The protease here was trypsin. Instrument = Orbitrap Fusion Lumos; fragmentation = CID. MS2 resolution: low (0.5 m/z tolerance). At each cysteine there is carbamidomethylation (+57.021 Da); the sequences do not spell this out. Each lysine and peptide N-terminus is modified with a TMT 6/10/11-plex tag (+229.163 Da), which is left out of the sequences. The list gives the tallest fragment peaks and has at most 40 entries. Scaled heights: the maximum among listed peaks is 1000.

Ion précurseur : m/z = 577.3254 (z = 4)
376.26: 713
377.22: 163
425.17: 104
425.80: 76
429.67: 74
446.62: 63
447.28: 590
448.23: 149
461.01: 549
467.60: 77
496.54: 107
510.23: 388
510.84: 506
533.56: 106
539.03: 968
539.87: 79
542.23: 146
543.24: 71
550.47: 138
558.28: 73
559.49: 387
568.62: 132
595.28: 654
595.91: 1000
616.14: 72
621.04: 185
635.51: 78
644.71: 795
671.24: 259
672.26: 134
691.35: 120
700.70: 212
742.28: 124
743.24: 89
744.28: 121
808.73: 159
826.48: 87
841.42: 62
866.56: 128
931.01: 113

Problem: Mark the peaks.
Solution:
* 376.26 = y(1)
* 447.28 = y(2)
* 691.35 = y(4)
* 559.49 = y(8)^2+
* 616.14 = y(9)^2+
* 644.71 = y(10)^2+
* 425.17 = b(7)^2+
* 461.01 = b(8)^2+
* 510.23 = b(9)^2+
* 539.03 = b(10)^2+
* 595.28 = b(11)^2+
* 700.70 = b(13)^2+
* 744.28 = b(14)^2+
* 808.73 = b(15)^2+
* 558.28 = y(3)-H2O
* 377.22 = y(1) M+1

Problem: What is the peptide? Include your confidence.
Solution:
1. HVSPAGAAVGIPLSEDEAK (99%)